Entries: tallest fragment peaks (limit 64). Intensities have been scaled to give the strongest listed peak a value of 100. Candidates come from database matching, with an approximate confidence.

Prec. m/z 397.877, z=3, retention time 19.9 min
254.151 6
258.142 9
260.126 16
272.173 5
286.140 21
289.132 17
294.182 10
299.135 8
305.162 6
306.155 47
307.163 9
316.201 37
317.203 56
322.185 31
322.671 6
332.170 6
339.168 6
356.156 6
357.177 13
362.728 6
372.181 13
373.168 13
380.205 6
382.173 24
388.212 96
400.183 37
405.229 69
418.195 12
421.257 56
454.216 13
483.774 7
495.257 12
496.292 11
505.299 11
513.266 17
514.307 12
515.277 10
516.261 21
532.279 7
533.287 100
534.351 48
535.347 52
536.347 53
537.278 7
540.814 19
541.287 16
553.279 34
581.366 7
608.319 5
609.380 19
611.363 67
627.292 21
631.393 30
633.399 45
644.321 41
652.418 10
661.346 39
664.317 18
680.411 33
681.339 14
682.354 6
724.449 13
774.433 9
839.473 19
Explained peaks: {"y2": 306.16, "y3": 405.23, "y4": 533.29, "y5": 661.35, "y6": 774.43, "b3": 260.13, "b5": 418.20, "y2-NH3": 289.13, "y4-H2O": 515.28, "y4-NH3": 516.26, "y5-NH3": 644.32, "b4-H2O": 299.14, "b5-H2O": 400.18, "b6-H2O": 513.27}
Peptide: SATGTLQQVMR (prob. 0.99)
Intensity explained: 30%; Bond coverage: 6 of 10; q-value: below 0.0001; Protein's organism: Myxococcus xanthus; Observed mass: 1190.609 Da; Order taken from the database: S1-T3, G4-T5, M10-R11
Further peaks fit a co-eluting peptide: IAGIDLPPNKR, charge 3, m/z 398.57; its peaks: y4 514.31, y5 611.36, y6 724.45, y7 839.47

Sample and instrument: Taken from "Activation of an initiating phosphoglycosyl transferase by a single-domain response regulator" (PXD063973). Taxon: Myxococcus xanthus DK 1622. Cells grown exponentially in 1% CTT broth; whole-cell SLS lysis, trypsin digest and DIA, or biotin labelling, streptavidin pull-down and on-bead digest with DDA; nanoLC C18, Orbitrap Exploris 480, HCD. Recorded for this sample: strain: DK1622 background; material: cells. Digestion was done with trypsin. Instrument: Orbitrap Exploris 480 (fragmentation by HCD).